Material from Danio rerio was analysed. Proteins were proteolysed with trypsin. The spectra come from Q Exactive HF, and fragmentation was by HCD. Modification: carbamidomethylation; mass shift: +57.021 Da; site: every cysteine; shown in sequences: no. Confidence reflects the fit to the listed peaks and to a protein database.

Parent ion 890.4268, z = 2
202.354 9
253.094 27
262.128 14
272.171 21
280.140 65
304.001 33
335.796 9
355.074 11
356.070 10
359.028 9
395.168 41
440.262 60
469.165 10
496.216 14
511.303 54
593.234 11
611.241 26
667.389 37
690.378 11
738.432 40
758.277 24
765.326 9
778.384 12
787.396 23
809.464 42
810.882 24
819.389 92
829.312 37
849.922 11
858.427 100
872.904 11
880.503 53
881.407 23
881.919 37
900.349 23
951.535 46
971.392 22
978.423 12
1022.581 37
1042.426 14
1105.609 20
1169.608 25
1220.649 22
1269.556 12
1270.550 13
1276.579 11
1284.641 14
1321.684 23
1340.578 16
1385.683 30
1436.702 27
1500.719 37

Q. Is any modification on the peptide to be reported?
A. Yes. To report: oxidation on M7.

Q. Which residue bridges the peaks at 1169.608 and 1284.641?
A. Difference 115.033, in line with aspartate (D) (residue mass 115.027).

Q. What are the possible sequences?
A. AAHDTDM[+15.9949]AAAAAGVAPAPR, probability 0.99

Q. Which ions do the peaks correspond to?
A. 272.171 y2, 440.262 y4, 511.303 y5, 667.389 y7, 738.432 y8, 809.464 y9, 880.503 y10, 951.535 y11, 1022.581 y12, 1169.608 y13, 1284.641 y14, 1385.683 y15, 1500.719 y16, 819.389 y17++, 280.140 b3, 395.168 b4, 496.216 b5, 611.241 b6, 758.277 b7, 829.312 b8, 900.349 b9, 971.392 b10, 1042.426 b11, 1269.556 b14, 1340.578 b15, 1105.609 y13-CH4SO, 1321.684 y15-CH4SO, 810.882 y17-NH3++, 262.128 b3-H2O, 593.234 b6-H2O, 978.423 b11-CH4SO, 858.427 p-CH4SO++, 881.919 p-NH3++, 253.094 internal HD, 469.165 internal HDTD, 1270.550 b14 M+1

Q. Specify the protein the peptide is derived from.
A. Guanine nucleotide-binding protein G(I)/G(S)/G(T) subunit beta-3b isoform X1 (gnb3b, A0AC58HXX6), residues 24 to 42.

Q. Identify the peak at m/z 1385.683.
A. m/z 1385.683 = y15; the last 15 residues (TDMAAAAAGVAPAPR), charge 1+.